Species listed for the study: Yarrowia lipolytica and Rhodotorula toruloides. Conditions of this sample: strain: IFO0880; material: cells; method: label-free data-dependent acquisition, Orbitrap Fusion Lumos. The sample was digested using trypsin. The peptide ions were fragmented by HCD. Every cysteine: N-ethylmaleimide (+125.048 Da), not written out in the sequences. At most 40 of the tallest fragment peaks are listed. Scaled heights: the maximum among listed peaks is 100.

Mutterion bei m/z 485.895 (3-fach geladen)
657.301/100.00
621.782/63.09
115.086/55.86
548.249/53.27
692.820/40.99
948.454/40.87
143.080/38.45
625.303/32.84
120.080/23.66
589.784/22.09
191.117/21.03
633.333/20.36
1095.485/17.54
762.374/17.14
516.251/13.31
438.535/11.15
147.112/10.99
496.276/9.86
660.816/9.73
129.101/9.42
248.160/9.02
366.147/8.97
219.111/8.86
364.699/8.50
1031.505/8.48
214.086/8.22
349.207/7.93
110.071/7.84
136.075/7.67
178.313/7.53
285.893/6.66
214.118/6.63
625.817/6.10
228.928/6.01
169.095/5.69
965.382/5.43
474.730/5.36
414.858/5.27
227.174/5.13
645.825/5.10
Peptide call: AAAFM[+15.9949]WEHFTTK
Reliability: 99%
Close rivals: none in contention
Modified residues: oxidation on M5 | Molecular formula: C68H94N16O18S | Share of listed intensity explained: 89% | Order not fixed by the main ion series: none
Annotation: 657.301 -> y10^2, 621.782 -> y9^2, 115.086 -> a2, 548.249 -> y8^2, 692.820 -> y11^2, 948.454 -> y7, 143.080 -> b2, 625.303 -> y10-CH4SO^2, 120.080 -> immonium F, 589.784 -> y9-CH4SO^2, 191.117 -> internal AF-CO, 633.333 -> y5, 1095.485 -> y8, 762.374 -> y6, 516.251 -> y8-CH4SO^2, 438.535 -> y10^3, 147.112 -> y1, 496.276 -> y4, 660.816 -> y11-CH4SO^2, 129.101 -> y1-H2O, 248.160 -> y2, 366.147 -> internal AFM[+15.9949], 219.111 -> internal AF, 349.207 -> y3, 110.071 -> immonium H, 214.118 -> b3, 474.730 -> y7^2, 414.858 -> y9^3